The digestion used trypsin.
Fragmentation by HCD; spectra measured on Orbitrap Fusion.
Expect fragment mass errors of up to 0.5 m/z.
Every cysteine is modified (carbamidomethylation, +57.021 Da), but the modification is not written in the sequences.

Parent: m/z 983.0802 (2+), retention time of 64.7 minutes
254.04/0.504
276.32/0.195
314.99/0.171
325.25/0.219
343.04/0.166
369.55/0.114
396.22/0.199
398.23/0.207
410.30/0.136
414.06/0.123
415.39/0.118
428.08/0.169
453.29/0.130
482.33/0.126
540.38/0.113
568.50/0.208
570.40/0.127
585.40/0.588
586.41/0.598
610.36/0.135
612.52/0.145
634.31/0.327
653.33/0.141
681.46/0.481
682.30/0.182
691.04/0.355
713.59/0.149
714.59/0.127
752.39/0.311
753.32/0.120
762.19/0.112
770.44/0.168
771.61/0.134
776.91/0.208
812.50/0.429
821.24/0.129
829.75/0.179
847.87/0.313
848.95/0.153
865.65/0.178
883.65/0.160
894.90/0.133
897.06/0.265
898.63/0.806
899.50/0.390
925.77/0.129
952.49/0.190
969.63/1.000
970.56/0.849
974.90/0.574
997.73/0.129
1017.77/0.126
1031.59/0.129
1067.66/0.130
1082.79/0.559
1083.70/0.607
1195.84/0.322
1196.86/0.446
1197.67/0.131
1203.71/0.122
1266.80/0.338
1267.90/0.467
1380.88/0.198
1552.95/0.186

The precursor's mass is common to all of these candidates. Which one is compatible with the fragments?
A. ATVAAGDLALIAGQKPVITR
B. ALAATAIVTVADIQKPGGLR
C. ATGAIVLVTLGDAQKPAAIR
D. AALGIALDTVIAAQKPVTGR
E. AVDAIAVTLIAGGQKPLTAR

Answer: A

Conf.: 0.99
Assigned peaks: [(276.32, "y2"), (325.25, "b4-18"), (396.22, "b5-18"), (453.29, "b6-18"), (568.50, "y5-17 or b7-18"), (585.40, "y5"), (586.41, "b7"), (634.31, "y12^2+"), (681.46, "b8-18"), (682.30, "b8-18 isotope"), (713.59, "y6"), (752.39, "b9-18"), (753.32, "b9-18 isotope"), (770.44, "b9"), (847.87, "y17^2+"), (865.65, "b10-18"), (883.65, "b10"), (897.06, "y18^2+"), (898.63, "y8"), (899.50, "y8 isotope"), (969.63, "y9"), (1067.66, "b12"), (1082.79, "y10"), (1195.84, "y11"), (1266.80, "y12"), (1380.88, "b15")]